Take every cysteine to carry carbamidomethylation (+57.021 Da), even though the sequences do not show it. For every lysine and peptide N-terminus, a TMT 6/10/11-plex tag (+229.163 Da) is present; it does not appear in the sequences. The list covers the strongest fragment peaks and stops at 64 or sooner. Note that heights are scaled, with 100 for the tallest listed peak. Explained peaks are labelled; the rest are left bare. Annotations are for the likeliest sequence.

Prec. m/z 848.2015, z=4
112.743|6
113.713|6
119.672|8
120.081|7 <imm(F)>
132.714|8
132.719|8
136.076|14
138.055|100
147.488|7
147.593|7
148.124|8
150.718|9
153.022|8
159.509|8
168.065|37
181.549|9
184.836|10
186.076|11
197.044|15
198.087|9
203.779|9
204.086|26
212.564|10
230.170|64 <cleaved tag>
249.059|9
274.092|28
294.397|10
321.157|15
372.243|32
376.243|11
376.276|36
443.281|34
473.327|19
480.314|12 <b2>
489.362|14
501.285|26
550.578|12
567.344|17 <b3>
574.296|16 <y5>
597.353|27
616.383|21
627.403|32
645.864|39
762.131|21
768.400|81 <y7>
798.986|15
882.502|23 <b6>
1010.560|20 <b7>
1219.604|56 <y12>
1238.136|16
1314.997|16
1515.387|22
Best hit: HISPAFQPPLPPTDGSTVVPAGPEPPPQSSR
Posterior probability: 0.60
Other contenders: another sequence or form - 0.40
Measured neutral mass: 3388.777 Da

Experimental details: Material from Homo sapiens was analysed. Sample details: strain: hiPSC-derived retinal pigment epithelium (from IMR-90 fibroblast iPSCs); material: cells. Enzymatic digestion was performed using trypsin. Measured on Q Exactive. Fragments with a clear isotope pattern were recalculated as singly charged ions.